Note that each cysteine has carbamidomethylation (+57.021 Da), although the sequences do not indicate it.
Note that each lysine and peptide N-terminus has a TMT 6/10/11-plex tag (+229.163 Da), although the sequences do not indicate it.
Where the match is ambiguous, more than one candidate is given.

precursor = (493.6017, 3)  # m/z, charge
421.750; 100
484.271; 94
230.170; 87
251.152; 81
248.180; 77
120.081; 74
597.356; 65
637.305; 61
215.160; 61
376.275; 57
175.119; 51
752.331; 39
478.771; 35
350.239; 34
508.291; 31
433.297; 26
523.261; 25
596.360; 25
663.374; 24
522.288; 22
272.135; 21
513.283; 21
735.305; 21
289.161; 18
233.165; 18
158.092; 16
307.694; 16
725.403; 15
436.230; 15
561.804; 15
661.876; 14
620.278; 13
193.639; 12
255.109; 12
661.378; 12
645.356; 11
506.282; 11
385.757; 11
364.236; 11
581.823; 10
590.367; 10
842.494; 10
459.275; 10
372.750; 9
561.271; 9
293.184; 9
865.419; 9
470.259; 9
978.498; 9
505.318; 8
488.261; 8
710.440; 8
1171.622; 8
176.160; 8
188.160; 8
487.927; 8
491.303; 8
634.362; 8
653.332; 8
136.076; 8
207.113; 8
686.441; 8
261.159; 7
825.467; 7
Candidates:
1. RDLIDNSFNR [very strong]
Modifications: only the fixed ones
Calculated mass: 1477.7840 Da
Intensity explained: 62%
Protein: pre-rRNA 2'-O-ribose RNA methyltransferase FTSJ3 (FTSJ3, Q8IY81)
Location: 682-691
Species: Homo sapiens
Observed mass: 1477.783 Da
Residues the ladder does not order: none
Peaks accounted for:
immonium F	120.081
y1-NH3	158.092
y1	175.119
b1++	193.639
cleaved tag	230.170
b2++	251.152
y2-NH3	272.135
y2	289.161
b3++	307.694
b4++	364.236
b5++	421.750
y3	436.230
b6-NH3++	470.259
b6++	478.771
b2-NH3	484.271
prec-NH3+++	487.927
prec-NH3+++ iso1	488.261
b7-H2O++	513.283
b7++	522.288
y4	523.261
b3-NH3	597.356
y5-NH3	620.278
y5	637.305
b4-NH3	710.440
y6-NH3	735.305
y6	752.331
b5-NH3	825.467
b5	842.494
y7	865.419
y8	978.498

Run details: The analysed material came from Homo sapiens. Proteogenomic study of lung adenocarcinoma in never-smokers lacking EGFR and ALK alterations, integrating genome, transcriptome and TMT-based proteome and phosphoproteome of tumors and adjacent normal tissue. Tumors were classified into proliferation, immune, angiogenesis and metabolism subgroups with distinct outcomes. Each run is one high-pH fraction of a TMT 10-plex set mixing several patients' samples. Sample conditions: material: lung tissue; clinical group: never-smoker lung adenocarcinoma without EGFR or ALK alteration; extract: tryptic peptides, high-pH reversed-phase fraction, global proteome; fraction: 17. Protease: trypsin. The mass spectrometer used was Q Exactive, with HCD as the fragmentation method.